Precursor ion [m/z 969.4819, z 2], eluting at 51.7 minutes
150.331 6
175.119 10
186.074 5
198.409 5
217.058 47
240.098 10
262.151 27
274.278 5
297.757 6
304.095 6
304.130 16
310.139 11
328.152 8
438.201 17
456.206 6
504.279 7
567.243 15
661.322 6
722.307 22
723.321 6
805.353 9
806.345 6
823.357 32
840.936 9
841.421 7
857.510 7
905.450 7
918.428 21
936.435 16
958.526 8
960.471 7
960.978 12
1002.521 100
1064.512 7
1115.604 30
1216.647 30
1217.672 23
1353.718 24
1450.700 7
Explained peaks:
175.12: y(1)
240.10: b(2)-H2O
262.15: y(2)
310.14: internal PTE-H2O
328.15: internal PTE
438.20: b(4)-H2O
456.21: b(4)
504.28: y(4)
567.24: b(5)-H2O
722.31: b(6)
805.35: b(7)-H2O
806.35: b(7)-NH3
823.36: b(7)
840.94: y(15) 2+
918.43: b(8)-H2O
936.44: b(8)
960.47: precursor-H2O 2+
960.98: precursor-NH3 2+
1002.52: y(9)
1115.60: y(10)
1216.65: y(11)
1353.72: y(12)
Suggested sequence: (ac)-TNPTEHTLPSNSILESR [very high]
Modified residues: acetylation on the N-terminus
Calculated mass: 1936.9490 Da
Explained intensity: 71%
Backbone bonds with an ion: 9 of 16
Protein match: Plasma membrane calcium-transporting ATPase 4 (ATP2B4, D3K0R6)
Taxon: Bos taurus
Neutral mass: 1936.949 Da

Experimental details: The sample was prepared from Bos taurus. Recorded for this sample: material: anterior pituitary; time: 21 weeks of age. Proteins were subjected to digestion with trypsin. Data were collected with HCD fragmentation on Q Exactive HF.